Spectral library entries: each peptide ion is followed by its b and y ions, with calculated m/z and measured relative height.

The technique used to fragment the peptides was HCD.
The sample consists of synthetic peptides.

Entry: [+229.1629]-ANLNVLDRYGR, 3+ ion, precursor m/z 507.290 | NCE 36
992.527|3 = y(8)
969.557|21 = b(7)
878.484|1 = y(7)
854.530|4 = b(6)
779.416|5 = y(6)
741.446|32 = b(5)
673.375|24 = b(10)++
666.332|7 = y(5)
644.864|5 = b(9)++
642.377|100 = b(4)
610.331|20 = y(10)++
563.333|13 = b(8)++
553.309|9 = y(9)++
551.305|17 = y(4)
528.334|58 = b(3)
496.767|7 = y(8)++
439.746|7 = y(7)++
415.250|76 = b(2)
395.204|34 = y(3)
390.212|8 = y(6)++
333.670|4 = y(5)++
301.207|16 = b(1)
276.156|88 = y(4)++
232.140|9 = y(2)
175.119|38 = y(1)

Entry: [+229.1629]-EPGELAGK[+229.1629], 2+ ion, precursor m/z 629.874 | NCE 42
900.535|69 = y(7)
883.472|5 = b(7)
826.451|6 = b(6)
803.482|15 = y(6)
755.414|11 = b(5)
642.330|25 = b(4)
617.418|22 = y(4)
513.287|3 = b(3)
504.334|43 = y(3)
456.266|5 = b(2)
433.297|44 = y(2)
376.276|28 = y(1)
359.213|100 = b(1)

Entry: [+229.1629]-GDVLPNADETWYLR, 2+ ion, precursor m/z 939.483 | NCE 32
1703.848|5 = b(13)
1591.775|6 = y(13)
1590.764|4 = b(12)
1476.748|25 = y(12)
1427.700|5 = b(11)
1377.680|20 = y(11)
1264.596|86 = y(10)
1241.621|12 = b(10)
1167.543|5 = y(9)
1140.573|11 = b(9)
1053.500|6 = y(8)
1011.531|30 = b(8)
982.463|5 = y(7)
896.504|7 = b(7)
867.436|49 = y(6)
825.467|7 = b(6)
738.393|19 = y(5)
711.424|3 = b(5)
637.346|5 = y(4)
632.801|2 = y(10)++
614.371|100 = b(4)
501.287|64 = b(3)
451.266|5 = y(3)
402.219|78 = b(2)
288.203|5 = y(2)
287.192|7 = b(1)
175.119|25 = y(1)

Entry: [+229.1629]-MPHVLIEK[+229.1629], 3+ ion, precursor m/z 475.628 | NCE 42
830.555|2 = y(5)
731.486|20 = y(4)
694.391|4 = b(4)
618.402|33 = y(3)
595.322|59 = b(3)
505.318|49 = y(2)
458.263|41 = b(2)
376.276|41 = y(1)
361.211|100 = b(1)
347.699|12 = b(4)++
298.165|96 = b(3)++

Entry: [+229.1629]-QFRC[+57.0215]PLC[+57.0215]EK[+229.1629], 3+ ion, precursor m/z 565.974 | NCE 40
1320.639|4 = b(8)
1035.516|18 = y(6)
1031.566|5 = b(6)
875.486|52 = y(5)
821.429|2 = b(4)
778.433|26 = y(4)
669.847|40 = y(8)++
665.349|100 = y(3)
661.398|6 = b(3)
660.823|10 = b(8)++
596.302|12 = b(7)++
518.262|3 = y(6)++
516.287|12 = b(6)++
505.318|60 = y(2)
459.745|7 = b(5)++
438.247|7 = y(5)++
411.218|14 = b(4)++
376.276|66 = y(1)
358.229|49 = b(1)
333.178|5 = y(3)++
331.203|43 = b(3)++
120.081|12 = Imm-F

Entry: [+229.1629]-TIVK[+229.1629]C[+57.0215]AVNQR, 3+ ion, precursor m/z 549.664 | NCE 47
1203.683|3 = y(8)
1104.615|3 = y(7)
747.357|22 = y(6)
736.937|6 = b(9)++
658.887|8 = y(9)++
615.886|8 = b(7)++
602.345|9 = y(8)++
587.326|17 = y(5)
566.352|39 = b(6)++
543.370|37 = b(3)
530.833|64 = b(5)++
516.289|11 = y(4)
450.818|75 = b(4)++
444.302|73 = b(2)
417.220|19 = y(3)
331.218|77 = b(1)
303.178|17 = y(2)
175.119|100 = y(1)

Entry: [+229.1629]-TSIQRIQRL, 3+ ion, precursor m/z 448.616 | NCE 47
659.393|9 = b(4)
531.334|19 = b(3)
529.346|14 = y(4)
528.822|4 = b(7)++
507.314|2 = y(8)++
464.793|2 = b(6)++
418.250|100 = b(2)
416.262|36 = y(3)
408.250|16 = b(5)++
407.256|4 = y(6)++
331.218|46 = b(1)
288.203|7 = y(2)
132.102|5 = y(1)

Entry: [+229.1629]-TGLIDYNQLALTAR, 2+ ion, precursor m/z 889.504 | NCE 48
1277.685|2 = y(11)
1164.601|3 = y(10)
1134.599|5 = b(8)
1049.574|17 = y(9)
1006.541|15 = b(7)
892.498|14 = b(6)
886.510|3 = y(8)
772.468|3 = y(7)
729.434|100 = b(5)
644.409|6 = y(6)
614.407|29 = b(4)
531.325|11 = y(5)
501.323|81 = b(3)
460.288|8 = y(4)
388.239|72 = b(2)
347.204|11 = y(3)
331.218|38 = b(1)
246.156|18 = y(2)
175.119|68 = y(1)

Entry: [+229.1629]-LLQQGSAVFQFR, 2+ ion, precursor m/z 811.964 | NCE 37
1301.741|8 = b(10)
1280.675|65 = y(11)
1173.683|15 = b(9)
1167.591|50 = y(10)
1039.532|35 = y(9)
1026.615|38 = b(8)
927.546|50 = b(7)
911.473|43 = y(8)
856.509|20 = b(6)
854.452|10 = y(7)
769.477|12 = b(5)
767.420|10 = y(6)
712.456|20 = b(4)
696.383|8 = y(5)
597.314|15 = y(4)
584.397|43 = b(3)
456.338|58 = b(2)
450.246|8 = y(3)
343.254|100 = b(1)
322.187|10 = y(2)
175.119|40 = y(1)

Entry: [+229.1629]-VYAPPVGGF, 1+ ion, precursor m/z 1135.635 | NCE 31
970.556|2 = b(8)
913.534|4 = b(7)
856.513|7 = b(6)
660.392|9 = b(4)
644.340|3 = y(7)
573.303|100 = y(6)
563.339|75 = b(3)
492.302|41 = b(2)
476.250|10 = y(5)
329.239|17 = b(1)

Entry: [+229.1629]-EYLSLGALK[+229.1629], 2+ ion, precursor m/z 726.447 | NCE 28
1093.682|47 = y(8)
1076.619|36 = b(8)
963.535|39 = b(7)
930.619|42 = y(7)
892.498|16 = b(6)
835.476|45 = b(5)
817.534|91 = y(6)
730.502|37 = y(5)
722.392|56 = b(4)
635.360|78 = b(3)
617.418|100 = y(4)
560.397|20 = y(3)
522.276|40 = b(2)
489.360|34 = y(2)
376.276|74 = y(1)
359.213|74 = b(1)

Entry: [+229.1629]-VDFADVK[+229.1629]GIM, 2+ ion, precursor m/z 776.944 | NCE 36
1224.650|29 = y(9)
1109.623|30 = y(8)
962.554|19 = y(7)
891.517|15 = y(6)
876.466|21 = b(6)
776.490|100 = y(5)
702.419|61 = b(9)++
677.422|31 = y(4)
662.371|14 = b(4)
645.877|71 = b(8)++
617.366|50 = b(7)++
591.334|21 = b(3)
444.266|100 = b(2)
329.239|42 = b(1)